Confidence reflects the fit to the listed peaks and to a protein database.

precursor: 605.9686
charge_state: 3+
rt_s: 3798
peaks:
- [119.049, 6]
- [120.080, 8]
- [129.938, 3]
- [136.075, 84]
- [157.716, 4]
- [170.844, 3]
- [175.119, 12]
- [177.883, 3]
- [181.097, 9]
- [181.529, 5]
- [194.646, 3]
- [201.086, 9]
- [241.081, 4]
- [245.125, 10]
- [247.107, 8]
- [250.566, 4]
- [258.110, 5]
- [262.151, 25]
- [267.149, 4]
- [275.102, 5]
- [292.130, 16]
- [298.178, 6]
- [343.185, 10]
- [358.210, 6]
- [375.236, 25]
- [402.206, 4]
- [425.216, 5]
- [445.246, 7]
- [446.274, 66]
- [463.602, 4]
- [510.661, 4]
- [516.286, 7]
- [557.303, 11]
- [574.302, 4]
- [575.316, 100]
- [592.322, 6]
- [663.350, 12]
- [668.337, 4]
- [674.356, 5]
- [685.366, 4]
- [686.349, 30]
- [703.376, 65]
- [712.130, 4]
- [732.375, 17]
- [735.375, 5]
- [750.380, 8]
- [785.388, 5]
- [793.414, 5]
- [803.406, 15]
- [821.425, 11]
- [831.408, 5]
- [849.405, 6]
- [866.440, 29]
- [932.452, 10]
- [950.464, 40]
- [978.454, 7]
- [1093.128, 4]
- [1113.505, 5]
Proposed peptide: FPLSFASAEYQEALSR
Confidence in the match: near certain
Mods: none
Chemical formula: C83H122N20O26
Share of listed intensity explained: 85%
From protein: N-acetylgalactosamine-6-sulfatase (GALNS, P34059)
Residues: 452-467
Organism: Homo sapiens
Neutral mass: 1814.884 Da
Peaks accounted for: immonium F (120.080) | immonium Y (136.075) | y1 (175.119) | internal AE (201.086) | b2 (245.125) | internal QE (258.110) | y2 (262.151) | internal YQ (292.130) | internal PLS (298.178) | y6-H2O++ (343.185) | b3 (358.210) | y3 (375.236) | y7-NH3++ (425.216) | b4 (445.246) | y4 (446.274) | internal PLSFA (516.286) | y5-H2O (557.303) | b5-H2O (574.302) | y5 (575.316) | b5 (592.322) | b6 (663.350) | y6-H2O (685.366) | y6-NH3 (686.349) | y6 (703.376) | b7-H2O (732.375) | b7 (750.380) | b8-H2O (803.406) | b8 (821.425) | y7-NH3 (849.405) | y7 (866.440) | b9-H2O (932.452) | b9 (950.464) | y8-NH3 (978.454)

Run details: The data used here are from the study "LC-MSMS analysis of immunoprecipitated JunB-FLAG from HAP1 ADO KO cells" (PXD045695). Taxonomy: Homo sapiens. The sample: strain: HAP1; material: cells; genotype: ADO knockout, transfected with JUNB-FLAG plasmid; health: chronic myelogenous leukemia derived cell line; treatment: non-targeting control siRNA; dose: 25 nM siRNA; medium: IMDM; extract: JUNB-FLAG immunoprecipitation (Flag-Trap), Arg-C digest. Acquired on Orbitrap Eclipse with HCD.